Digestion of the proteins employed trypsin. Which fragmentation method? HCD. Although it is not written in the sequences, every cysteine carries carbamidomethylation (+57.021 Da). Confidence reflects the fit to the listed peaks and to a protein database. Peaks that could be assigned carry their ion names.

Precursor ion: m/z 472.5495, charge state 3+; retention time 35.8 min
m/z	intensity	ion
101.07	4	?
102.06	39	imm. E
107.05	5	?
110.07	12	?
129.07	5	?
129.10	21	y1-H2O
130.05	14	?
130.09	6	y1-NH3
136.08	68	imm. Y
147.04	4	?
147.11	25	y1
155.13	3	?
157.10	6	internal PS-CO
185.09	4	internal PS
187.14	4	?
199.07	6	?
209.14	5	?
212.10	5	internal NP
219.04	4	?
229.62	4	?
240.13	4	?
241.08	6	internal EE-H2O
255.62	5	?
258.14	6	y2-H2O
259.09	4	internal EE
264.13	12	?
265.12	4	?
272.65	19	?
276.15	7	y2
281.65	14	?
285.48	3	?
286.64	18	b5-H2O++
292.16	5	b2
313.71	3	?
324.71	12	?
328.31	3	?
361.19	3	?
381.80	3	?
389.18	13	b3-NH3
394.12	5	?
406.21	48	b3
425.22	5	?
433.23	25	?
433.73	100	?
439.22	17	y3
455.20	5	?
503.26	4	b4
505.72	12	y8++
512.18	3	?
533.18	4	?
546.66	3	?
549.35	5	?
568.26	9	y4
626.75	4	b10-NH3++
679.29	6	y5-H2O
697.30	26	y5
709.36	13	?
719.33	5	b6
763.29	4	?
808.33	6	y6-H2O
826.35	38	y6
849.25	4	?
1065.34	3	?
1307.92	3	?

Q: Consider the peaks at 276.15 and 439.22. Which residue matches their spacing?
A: The separation is 163.07, consistent with tyrosine (Y) at residue mass 163.06.

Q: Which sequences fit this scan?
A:
1. KYNPSEEEYEK, 0.99